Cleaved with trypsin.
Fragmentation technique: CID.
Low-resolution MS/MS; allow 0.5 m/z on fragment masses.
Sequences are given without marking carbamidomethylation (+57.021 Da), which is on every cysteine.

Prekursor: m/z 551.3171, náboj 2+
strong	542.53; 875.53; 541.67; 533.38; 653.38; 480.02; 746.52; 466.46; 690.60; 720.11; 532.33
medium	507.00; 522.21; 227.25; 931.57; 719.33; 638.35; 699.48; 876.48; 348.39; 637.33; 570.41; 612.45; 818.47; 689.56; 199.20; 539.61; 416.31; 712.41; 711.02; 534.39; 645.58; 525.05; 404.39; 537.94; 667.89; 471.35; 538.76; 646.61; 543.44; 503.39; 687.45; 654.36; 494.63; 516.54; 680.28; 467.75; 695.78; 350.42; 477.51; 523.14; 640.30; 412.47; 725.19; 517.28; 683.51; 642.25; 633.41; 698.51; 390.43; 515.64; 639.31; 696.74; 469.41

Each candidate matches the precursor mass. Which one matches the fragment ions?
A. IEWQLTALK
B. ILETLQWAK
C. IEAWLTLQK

ILETLQWAK, labeled B.

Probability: 99%
Ions assigned:
y3+: 404.39
y4+: 532.33
y5+: 645.58
y6+: 746.52
y7+: 875.53
b2+: 227.25
b5+: 570.41
b6+: 698.51
a2+: 199.20
precursor-H2O++: 542.53
y7+ iso1: 876.48